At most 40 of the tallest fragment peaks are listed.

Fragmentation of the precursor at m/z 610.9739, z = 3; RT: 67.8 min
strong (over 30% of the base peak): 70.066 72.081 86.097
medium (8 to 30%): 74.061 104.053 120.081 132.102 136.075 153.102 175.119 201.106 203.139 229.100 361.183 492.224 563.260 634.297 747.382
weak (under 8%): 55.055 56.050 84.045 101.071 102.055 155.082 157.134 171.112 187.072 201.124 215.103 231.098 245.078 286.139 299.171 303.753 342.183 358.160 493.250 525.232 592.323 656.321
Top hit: QAVDELVTPMLAAMADR
Match confidence: 99%
Modifications: none; Protein: Phosphoribosylamine--glycine ligase (purD, A0A3F3H1I1); Protein positions: 243-259; Species: Fructobacillus tropaeoli
Assignments:
86.10: imm(L/I)
72.08: imm(V)
70.07: imm(P)
74.06: imm(T)
634.30: y6
175.12: y1
201.11: int. PM-CO
563.26: y5
229.10: int. PM
492.22: y4
104.05: imm(M)
747.38: y7
361.18: y3
245.08: int. DE
342.18: int. PML
656.32: b6
171.11: int. AV
201.12: int. VT
358.16: int. DEL
84.05: imm(E-H2O)
215.10: int. VD
299.17: b3
187.07: int. AD
286.14: int. AVD
525.23: b5-H2O
101.07: a1
102.06: imm(E)

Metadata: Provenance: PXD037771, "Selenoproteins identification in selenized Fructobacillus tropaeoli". Sample organism: Fructobacillus tropaeoli. The study examines how the lactic acid bacterium Fructobacillus tropaeoli CRL 2034 makes selenoproteins. Cells were grown with 0 or 5 ppm selenium, and their cell-free extracts were separated by size-exclusion chromatography with selenium detection by ICP-MS. The main selenium peak was then digested and analysed by shotgun proteomics. Experimental condition: strain: CRL 2034; material: cell-free extract; medium: MRSf; time: 24 h growth; extract: size-exclusion chromatography selenium peak fraction, trypsin digest. The enzyme used for digestion was trypsin. Acquisition details: instrument Q Exactive HF, fragmentation HCD.